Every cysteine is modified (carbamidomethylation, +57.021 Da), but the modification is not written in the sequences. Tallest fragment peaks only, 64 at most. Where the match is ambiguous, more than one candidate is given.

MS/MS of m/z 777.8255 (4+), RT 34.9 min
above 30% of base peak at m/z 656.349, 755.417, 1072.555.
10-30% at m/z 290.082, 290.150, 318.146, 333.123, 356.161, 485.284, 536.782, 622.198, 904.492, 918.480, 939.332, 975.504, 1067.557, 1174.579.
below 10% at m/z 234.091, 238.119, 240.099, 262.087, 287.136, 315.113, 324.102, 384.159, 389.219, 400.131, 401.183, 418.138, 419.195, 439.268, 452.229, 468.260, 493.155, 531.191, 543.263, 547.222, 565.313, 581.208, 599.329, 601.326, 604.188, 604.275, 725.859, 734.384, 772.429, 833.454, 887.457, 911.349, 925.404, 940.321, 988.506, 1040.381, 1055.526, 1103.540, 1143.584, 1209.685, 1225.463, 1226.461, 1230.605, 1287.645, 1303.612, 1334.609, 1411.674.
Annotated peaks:
485.284	y4
599.329	y5
656.349	y6
755.417	y7
918.480	y8
975.504	y9
1072.555	y10
536.782	y10(2+)
1143.584	y11
1303.612	y12
262.087	b2
333.123	b3
493.155	b4
622.198	b5
939.332	b8
1040.381	b9
1225.463	b11
468.260	y4-NH3
1055.526	y10-NH3
315.113	b3-H2O
604.188	b5-H2O
234.091	a2
287.136	TGQ internal
290.082	CE internal
318.146	PGY internal
324.102	YC internal
400.131	CEQ-H2O internal
418.138	CEQ internal
419.195	PGYT internal
604.275	PGYTGQ internal
1226.461	b11 isotope
Sequences that fit:
#1 CTACEPGYTGQYCEQCAPGYVGNPNVR, probability 0.99
Modified residues: only the fixed ones
Elemental formula: C128H190N38O45S4
Mass error: +3.2 ppm
Matched intensity: 68%
Backbone bonds with an ion: 16 of 26
Precursor neutral mass: 3107.273 Da
Residues whose order the peaks leave open: C1-T2, P6-Y8, G10-Q11, Y12-Q15, P24-R27

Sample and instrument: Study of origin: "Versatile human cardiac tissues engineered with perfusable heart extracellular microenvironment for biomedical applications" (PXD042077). The biological source of the sample is Sus scrofa domesticus. Recorded for this sample: material: decellularized heart extracellular matrix hydrogel. The peptides come from proteins digested with trypsin. The instrument in this experiment was Q Exactive HF; ions were fragmented by HCD.